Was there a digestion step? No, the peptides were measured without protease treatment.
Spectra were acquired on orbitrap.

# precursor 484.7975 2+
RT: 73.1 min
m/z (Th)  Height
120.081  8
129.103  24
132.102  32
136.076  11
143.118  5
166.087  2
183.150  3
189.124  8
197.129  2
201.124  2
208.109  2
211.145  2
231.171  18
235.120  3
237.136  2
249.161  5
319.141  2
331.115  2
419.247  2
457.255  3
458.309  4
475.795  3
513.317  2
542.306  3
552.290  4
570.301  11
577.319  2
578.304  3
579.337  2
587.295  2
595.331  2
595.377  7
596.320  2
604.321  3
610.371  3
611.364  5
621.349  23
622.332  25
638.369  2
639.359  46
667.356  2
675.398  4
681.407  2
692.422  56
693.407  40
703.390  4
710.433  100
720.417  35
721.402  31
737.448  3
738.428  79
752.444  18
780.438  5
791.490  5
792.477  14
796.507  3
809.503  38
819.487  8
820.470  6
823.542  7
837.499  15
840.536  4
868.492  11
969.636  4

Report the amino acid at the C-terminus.
Leucine or isoleucine, written L/I.

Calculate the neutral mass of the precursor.
Evaluating 2 × (m/z − 1.00728) gives 967.580 Da.

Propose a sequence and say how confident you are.
QPRVTGVVL (99%)

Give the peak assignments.
| m/z | ion |
|---|---|
| 132.10 | y1 |
| 231.17 | y2 |
| 840.54 | y8 |
| 639.36 | b6 |
| 738.43 | b7 |
| 837.50 | b8 |
| 208.11 | b2-H2O |
| 621.35 | b6-H2O |
| 622.33 | b6-NH3 |
| 720.42 | b7-H2O |
| 721.40 | b7-NH3 |
| 819.49 | b8-H2O |
| 820.47 | b8-NH3 |
| 611.36 | a6 |
| 710.43 | a7 |
| 809.50 | a8 |
| 475.80 | precursor-H2O 2+ |
| 201.12 | int. VT |
| 610.37 | int. PRVTGV |

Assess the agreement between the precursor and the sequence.
m/z (calc) = 484.7980; error = -1.0 ppm.

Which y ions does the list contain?
y1, y2 and y8.

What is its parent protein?
Extracellular superoxide dismutase [Cu-Zn] (SOD3, P08294), residues 75 to 83.

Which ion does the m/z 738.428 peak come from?
m/z 738.428, ion b7, the first 7 residues (QPRVTGV), charge 1+.